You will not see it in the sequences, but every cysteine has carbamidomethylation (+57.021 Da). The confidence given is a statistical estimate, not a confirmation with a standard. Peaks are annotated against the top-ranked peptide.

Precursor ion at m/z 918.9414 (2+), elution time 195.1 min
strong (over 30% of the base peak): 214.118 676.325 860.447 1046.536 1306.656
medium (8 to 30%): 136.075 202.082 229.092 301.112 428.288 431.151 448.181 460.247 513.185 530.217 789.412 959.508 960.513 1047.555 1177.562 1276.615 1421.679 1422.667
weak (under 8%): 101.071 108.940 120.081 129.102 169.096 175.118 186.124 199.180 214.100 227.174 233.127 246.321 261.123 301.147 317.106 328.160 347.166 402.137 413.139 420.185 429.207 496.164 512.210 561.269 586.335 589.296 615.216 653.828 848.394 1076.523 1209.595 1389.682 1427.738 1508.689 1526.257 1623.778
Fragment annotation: 136.075 = Imm-Y; 175.118 = y1+; 186.124 = a2+; 202.082 = internal-NS; 214.118 = b2+; 229.092 = internal-NN; 233.127 = internal-PY-CO; 261.123 = internal-PY; 317.106 = internal-NSD; 328.160 = b3+; 347.166 = y3+; 431.151 = internal-NNSD; 460.247 = y4+; 512.210 = b5-H2O+; 513.185 = b5-NH3+; 530.217 = b5+; 589.296 = y5+; 653.828 = y12++; 676.325 = y6+; 789.412 = y7+; 860.447 = y8+; 959.508 = y9+; 960.513 = y9+ isotope; 1046.536 = y10+; 1209.595 = y11+; 1306.656 = y12+; 1421.679 = y13+; 1508.689 = y14+
Leading candidate: VNNSDPYSVALSELGDR with an M+1 precursor (high)
PTMs: none; Molecular formula: C77H122N22O30; Theoretical neutral mass: 1834.8697 Da; Explained intensity: 66%; From protein: NADPH oxidase 2 (CYBB, P04839); Residues: 131-147; Protein's organism: Homo sapiens; Observed mass: 1835.868 Da (M+1 peak)

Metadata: The sample was taken from Homo sapiens. Sample conditions: fraction: 02. Proteins were digested with trypsin. Fragmentation was carried out by HCD.